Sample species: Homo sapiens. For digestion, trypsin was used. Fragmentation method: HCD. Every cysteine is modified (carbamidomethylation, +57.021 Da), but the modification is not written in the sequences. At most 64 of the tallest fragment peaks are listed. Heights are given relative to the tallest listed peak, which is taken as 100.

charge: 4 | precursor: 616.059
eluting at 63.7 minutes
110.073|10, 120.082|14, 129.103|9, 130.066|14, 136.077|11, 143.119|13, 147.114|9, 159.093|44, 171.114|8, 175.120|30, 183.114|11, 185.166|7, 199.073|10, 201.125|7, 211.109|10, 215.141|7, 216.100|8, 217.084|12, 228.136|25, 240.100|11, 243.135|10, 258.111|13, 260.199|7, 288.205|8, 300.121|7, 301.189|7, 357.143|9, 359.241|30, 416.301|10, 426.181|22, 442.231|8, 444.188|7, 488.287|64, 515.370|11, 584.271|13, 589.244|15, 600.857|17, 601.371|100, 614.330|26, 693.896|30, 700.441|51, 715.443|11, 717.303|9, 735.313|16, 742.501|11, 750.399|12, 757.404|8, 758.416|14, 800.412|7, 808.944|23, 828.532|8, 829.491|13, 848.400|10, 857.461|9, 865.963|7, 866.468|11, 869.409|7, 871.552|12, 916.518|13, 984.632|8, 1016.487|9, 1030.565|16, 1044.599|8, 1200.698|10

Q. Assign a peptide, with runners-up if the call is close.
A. EQWYAGINPSDGINSEVLEAIR (prob. 99%)

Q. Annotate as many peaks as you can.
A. 601.371: y5 | 488.287: y4 | 700.441: y6 | 159.093: imm. W | 175.120: y1 | 359.241: y3 | 228.136: int(IN) | 426.181: b3-H2O | 735.313: b6 | 1030.565: y9 | 589.244: b4-H2O | 916.518: y8 | 258.111: b2 | 584.271: int(PSDGIN) | 829.491: y7 | 143.119: int(GI-CO) | 750.399: y14++ | 217.084: int(SE) | 136.077: imm. Y | 240.100: b2-H2O | 199.073: int(SE-H2O) | 848.400: b7 | 243.135: int(LE) | 717.303: b6-H2O | 357.143: int(PSDG) | 288.205: y2 | 171.114: int(GI) | 300.121: int(PSD) | 444.188: b3 | 215.141: int(LE-CO) | 301.189: y5++

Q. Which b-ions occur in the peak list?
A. b2, b3, b6 and b7.